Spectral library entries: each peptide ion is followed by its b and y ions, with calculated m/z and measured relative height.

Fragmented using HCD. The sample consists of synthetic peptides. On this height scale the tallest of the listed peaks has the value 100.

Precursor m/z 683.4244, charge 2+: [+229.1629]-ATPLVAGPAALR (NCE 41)
175.119, 68 "y1"; 288.203, 6 "y2"
301.207, 100 "b1"; 359.240, 7 "y3"
402.255, 73 "b2"; 430.277, 2 "y4"
482.801, 1 "y10++"; 499.308, 2 "b3"
527.330, 14 "y5"; 584.352, 20 "y6"
612.392, 57 "b4"; 655.389, 34 "y7"
711.460, 40 "b5"; 754.457, 23 "y8"
782.497, 26 "b6"; 839.519, 54 "b7"
867.541, 13 "y9"; 936.572, 1 "b8"
964.594, 96 "y10"; 1007.609, 7 "b9"
1065.641, 21 "y11"; 1078.646, 4 "b10"

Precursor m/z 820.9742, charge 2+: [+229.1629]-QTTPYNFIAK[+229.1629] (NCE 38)
358.229, 100 "b1"; 376.276, 79 "y1"
447.313, 84 "y2"; 459.276, 68 "b2"
560.324, 71 "b3"; 560.397, 22 "y3"
707.465, 20 "y4"; 820.440, 11 "b5"
934.483, 19 "b6"; 984.572, 6 "y6"
1081.624, 47 "y7"; 1182.672, 5 "y8"
1194.636, 9 "b8"; 1265.673, 5 "b9"
1283.720, 11 "y9"

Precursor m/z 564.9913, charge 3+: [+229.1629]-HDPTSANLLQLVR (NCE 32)
175.119, 17 "y1"; 184.118, 1 "b1++"
241.632, 12 "b2++"; 258.169, 1 "y4++"
274.187, 11 "y2"; 290.158, 16 "b3++"
314.711, 2 "y5++"; 340.682, 29 "b4++"
367.229, 14 "b1"; 371.253, 1 "y6++"
384.198, 22 "b5++"; 387.271, 22 "y3"
419.716, 17 "b6++"; 476.738, 75 "b7++"
482.256, 86 "b2"; 515.330, 84 "y4"
533.280, 35 "b8++"; 579.309, 6 "b3"
589.822, 3 "b9++"; 606.359, 2 "y11++"
628.414, 100 "y5"; 653.851, 2 "b10++"
680.357, 15 "b4"; 741.498, 32 "y6"
767.389, 8 "b5"; 855.541, 43 "y7"
926.578, 16 "y8"; 952.469, 21 "b7"
1013.610, 24 "y9"; 1065.553, 5 "b8"
1114.658, 3 "y10"; 1178.637, 2 "b9"

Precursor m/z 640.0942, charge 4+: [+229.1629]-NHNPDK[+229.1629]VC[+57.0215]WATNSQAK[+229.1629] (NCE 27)
298.161, 22 "b3++"; 331.705, 6 "y4++"
376.276, 50 "y1"; 421.912, 11 "b7+++"
447.313, 100 "y2"; 475.255, 22 "b8+++"
481.272, 11 "b2"; 537.282, 22 "b9+++"
560.961, 44 "b10+++"; 575.371, 39 "y3"
582.830, 11 "b6++"; 594.643, 22 "b11+++"
595.315, 22 "b3"; 632.364, 22 "b7++"
632.658, 28 "b12+++"; 661.668, 44 "b13+++"
662.403, 28 "y4"; 704.355, 22 "b14+++"
712.379, 22 "b8++"; 728.034, 11 "b15+++"
776.446, 22 "y5"; 805.419, 17 "b9++"
840.938, 39 "b10++"; 877.494, 11 "y6"
891.461, 22 "b11++"; 948.483, 28 "b12++"
982.027, 6 "y13++"; 991.999, 6 "b13++"

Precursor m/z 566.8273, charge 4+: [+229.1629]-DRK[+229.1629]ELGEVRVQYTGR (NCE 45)
175.119, 95 "y1"; 232.140, 22 "y2"
251.153, 5 "b2++"; 329.871, 5 "b4+++"
333.188, 28 "y3"; 345.197, 54 "b1"
386.573, 3 "b6+++"; 429.587, 19 "b7+++"
429.782, 2 "b3++"; 440.243, 3 "y7++"
462.610, 4 "b8+++"; 489.778, 100 "y8++"
494.303, 9 "b4++"; 496.251, 39 "y4"
501.298, 9 "b2"; 514.644, 3 "b9+++"
547.666, 2 "b10+++"; 550.845, 2 "b5++"
554.299, 3 "y9++"; 579.356, 7 "b6++"
582.810, 9 "y10++"; 588.670, 5 "y13+++"
624.310, 31 "y5"; 639.352, 16 "y11++"
640.704, 4 "y14+++"; 643.877, 30 "b7++"
693.411, 10 "b8++"; 697.397, 31 "b14+++"
703.873, 5 "y12++"; 723.378, 32 "y6"

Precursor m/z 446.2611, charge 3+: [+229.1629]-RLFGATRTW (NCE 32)
193.639, 22 "b1++"; 205.097, 22 "y1"
250.181, 3 "b2++"; 282.150, 1 "y4++"
306.145, 13 "y2"; 323.716, 2 "b3++"
352.226, 4 "b4++"; 386.271, 5 "b1"
387.745, 10 "b5++"; 438.269, 17 "b6++"
462.246, 9 "y3"; 516.319, 4 "b7++"
563.294, 44 "y4"; 566.843, 4 "b8++"
634.331, 32 "y5"; 691.352, 100 "y6"
774.482, 3 "b5"; 838.421, 21 "y7"
875.530, 2 "b6"; 951.505, 9 "y8"

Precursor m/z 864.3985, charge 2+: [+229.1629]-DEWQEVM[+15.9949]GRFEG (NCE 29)
345.197, 100 "b1"; 474.240, 100 "b2"
660.319, 33 "b3"; 688.827, 33 "b9++"
788.378, 33 "b4"; 811.377, 33 "y7"
826.882, 67 "b11++"; 917.420, 67 "b5"
1016.489, 67 "b6"

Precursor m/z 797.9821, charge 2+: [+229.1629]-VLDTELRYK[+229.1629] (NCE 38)
329.239, 85 "b1"; 376.276, 31 "y1"
404.766, 20 "y4++"; 442.323, 26 "b2"
469.287, 3 "y5++"; 519.811, 71 "y6++"
528.816, 17 "b7++"; 539.339, 33 "y2"
557.350, 100 "b3"; 577.324, 8 "y7++"
610.348, 9 "b8++"; 633.866, 4 "y8++"
658.397, 13 "b4"; 695.440, 9 "y3"
787.440, 38 "b5"; 808.524, 61 "y4"
900.524, 11 "b6"; 937.567, 5 "y5"
1038.615, 73 "y6"; 1056.625, 9 "b7"
1153.641, 20 "y7"; 1266.725, 43 "y8"

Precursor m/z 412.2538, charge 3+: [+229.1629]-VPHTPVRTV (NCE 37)
110.071, 34 "immonium H"; 219.134, 2 "y2"
282.179, 16 "b3++"; 286.182, 8 "y5++"
329.239, 100 "b1"; 332.703, 8 "b4++"
375.235, 7 "y3"; 426.291, 27 "b2"
474.303, 10 "y4"; 563.350, 6 "b3"
571.356, 41 "y5"; 672.404, 5 "y6"

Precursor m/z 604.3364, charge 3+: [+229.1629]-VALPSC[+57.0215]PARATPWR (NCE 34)
175.119, 88 "y1"; 329.239, 42 "b1"
361.198, 2 "y2"; 393.722, 2 "y6++"
400.276, 42 "b2"; 429.241, 2 "y7++"
458.251, 17 "y3"; 477.768, 13 "y8++"
513.360, 100 "b3"; 557.782, 4 "y9++"
559.299, 9 "y4"; 591.337, 21 "b9++"
626.855, 5 "b10++"; 630.336, 22 "y5"
649.825, 36 "y11++"; 677.379, 43 "b11++"
697.445, 25 "b5"; 706.367, 14 "y12++"
725.906, 2 "b12++"; 741.885, 48 "y13++"
818.945, 34 "b13++"; 857.475, 14 "y7"

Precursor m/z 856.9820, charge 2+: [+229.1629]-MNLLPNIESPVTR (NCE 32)
175.119, 19 "y1"; 276.167, 2 "y2"
361.211, 24 "b1"; 472.288, 8 "y4"
475.254, 26 "b2"; 506.775, 1 "y9++"
559.320, 49 "y5"; 588.338, 56 "b3"
688.362, 5 "y6"; 701.422, 100 "b4"
798.474, 1 "b5"; 801.446, 3 "y7"
912.517, 7 "b6"; 915.489, 3 "y8"
1012.542, 100 "y9"; 1025.602, 6 "b7"
1125.626, 21 "y10"; 1154.644, 16 "b8"
1238.710, 8 "y11"; 1241.676, 9 "b9"
1352.753, 17 "y12"; 1437.797, 2 "b11"
1538.845, 5 "b12"

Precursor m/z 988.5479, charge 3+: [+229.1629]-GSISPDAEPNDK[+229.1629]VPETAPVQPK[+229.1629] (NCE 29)
287.192, 4 "b1"; 374.224, 13 "b2"
376.276, 8 "y1"; 399.258, 3 "y5++"
473.328, 100 "y2"; 487.308, 19 "b3"
574.340, 30 "b4"; 598.348, 2 "y9++"
601.387, 15 "y3"; 786.419, 35 "b6"
797.508, 41 "y5"; 826.511, 25 "y11++"
835.443, 44 "b12++"; 857.457, 7 "b7"
868.545, 9 "y6"; 884.978, 69 "b13++"
969.593, 7 "y7"; 986.499, 34 "b8"
998.025, 8 "b15++"; 1048.549, 8 "b16++"
1054.094, 2 "y15++"; 1084.068, 17 "b17++"
1089.612, 12 "y16++"; 1098.636, 3 "y8"
1182.128, 6 "b19++"; 1195.688, 69 "y9"
1239.168, 4 "y19++"; 1246.158, 10 "b20++"
1294.757, 5 "y10"; 1312.622, 26 "b11"
1768.948, 9 "b13"

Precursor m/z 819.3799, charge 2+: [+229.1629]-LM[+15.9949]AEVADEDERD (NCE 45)
134.045, 2 "y1"; 290.146, 30 "y2"
343.254, 31 "b1"; 419.188, 100 "y3"
490.290, 5 "b2"; 534.215, 10 "y4"
561.327, 3 "b3"; 663.258, 26 "y5"
690.369, 8 "b4"; 778.285, 3 "y6"
789.438, 2 "b5"; 849.322, 4 "y7"
948.391, 6 "y8"; 1077.433, 2 "y9"
1148.470, 4 "y10"